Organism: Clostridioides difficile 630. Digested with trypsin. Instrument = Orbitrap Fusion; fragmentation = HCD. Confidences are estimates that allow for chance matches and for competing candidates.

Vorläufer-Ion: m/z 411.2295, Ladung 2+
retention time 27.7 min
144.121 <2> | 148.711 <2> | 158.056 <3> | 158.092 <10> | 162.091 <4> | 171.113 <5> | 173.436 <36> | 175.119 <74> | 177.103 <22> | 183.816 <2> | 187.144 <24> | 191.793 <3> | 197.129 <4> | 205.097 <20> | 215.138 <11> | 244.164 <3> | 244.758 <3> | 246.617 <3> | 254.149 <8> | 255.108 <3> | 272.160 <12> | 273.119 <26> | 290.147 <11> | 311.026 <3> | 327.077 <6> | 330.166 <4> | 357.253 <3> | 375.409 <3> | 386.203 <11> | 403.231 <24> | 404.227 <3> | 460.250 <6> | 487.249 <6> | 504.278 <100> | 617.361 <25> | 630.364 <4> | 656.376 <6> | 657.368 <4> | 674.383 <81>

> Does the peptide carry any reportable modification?
No.

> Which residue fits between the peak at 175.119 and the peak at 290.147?
For a gap of 115.028, the match is aspartate (D), with residue mass 115.027.

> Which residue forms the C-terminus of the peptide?
Arginine, symbol R.

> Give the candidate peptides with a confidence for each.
{"FGITIDR": "near certain"}

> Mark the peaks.
158.092 = y1-NH3, 171.113 = internal-GI, 175.119 = y1, 177.103 = a2, 187.144 = internal-IT-CO, 197.129 = internal-IT-H2O, 205.097 = b2, 215.138 = internal-IT, 254.149 = internal-GIT-H2O, 272.160 = internal-GIT, 273.119 = y2-NH3, 290.147 = y2, 330.166 = internal-TID, 386.203 = y3-NH3, 403.231 = y3, 487.249 = y4-NH3, 504.278 = y4, 617.361 = y5, 656.376 = y6-H2O, 674.383 = y6

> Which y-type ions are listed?
y1, y2, y3, y4, y5 and y6.